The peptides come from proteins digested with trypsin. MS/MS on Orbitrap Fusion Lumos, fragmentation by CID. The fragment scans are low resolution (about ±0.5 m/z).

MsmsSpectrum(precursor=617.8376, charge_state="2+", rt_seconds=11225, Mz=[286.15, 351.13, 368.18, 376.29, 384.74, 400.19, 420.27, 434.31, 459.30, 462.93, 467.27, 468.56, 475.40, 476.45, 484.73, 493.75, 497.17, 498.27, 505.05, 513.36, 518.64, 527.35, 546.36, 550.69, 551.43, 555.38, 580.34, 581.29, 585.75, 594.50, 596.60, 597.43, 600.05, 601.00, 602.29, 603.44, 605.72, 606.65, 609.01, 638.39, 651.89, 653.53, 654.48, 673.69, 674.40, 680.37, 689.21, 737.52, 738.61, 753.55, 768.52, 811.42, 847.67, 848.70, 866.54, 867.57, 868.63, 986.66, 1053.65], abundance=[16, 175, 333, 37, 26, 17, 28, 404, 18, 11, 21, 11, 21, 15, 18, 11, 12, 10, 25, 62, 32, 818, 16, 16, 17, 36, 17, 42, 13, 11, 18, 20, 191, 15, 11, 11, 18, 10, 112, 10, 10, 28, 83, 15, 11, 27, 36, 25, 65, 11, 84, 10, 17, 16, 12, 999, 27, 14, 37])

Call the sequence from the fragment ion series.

Precursor m/z 617.8376 at 2+ works out to 1233.661 Da neutral mass.

The y-ion series, read from the C-terminus, with a start of 19.018 (water plus a proton):
y2 368.18: +349.16 = perhaps W + Y (order unknown)
y3 467.27: +99.09 = V
y4 581.29: +114.02 = N
y5 680.37: +99.08 = V
From the last y ion up to MH+: 554.30 = a stretch of undetermined residues

For the b series, read from the N-terminus and start from a proton (1.007):
b? 555.38: +554.37 = a stretch of undetermined residues
b? 654.48: +99.10 = V
b? 768.52: +114.04 = N
b? 867.57: +99.05 = V
b? 1053.65: +186.08 = W
Delta mass, final b ion to full peptide (MH+ minus water): 163.01 = Y

Result: [554.37]VNVWY, incomplete where a mass is shown.

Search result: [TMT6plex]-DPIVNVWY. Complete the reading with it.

Gap 554.37 -> [TMT6plex]-DPI (554.327)
Total: 1233.660 Da calculated, 1233.661 Da from the precursor.

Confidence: 0.99
Ion assignments: 867.57 is b6, 527.35 is a3, 368.18 is y2, 351.13 is y2-17, 609.01 is precursor-18^2+, 768.52 is b5, 654.48 is b4, 581.29 is y4, 1053.65 is b7, 555.38 is b3, 868.63 is b6 isotope, 680.37 is y5, 467.27 is y3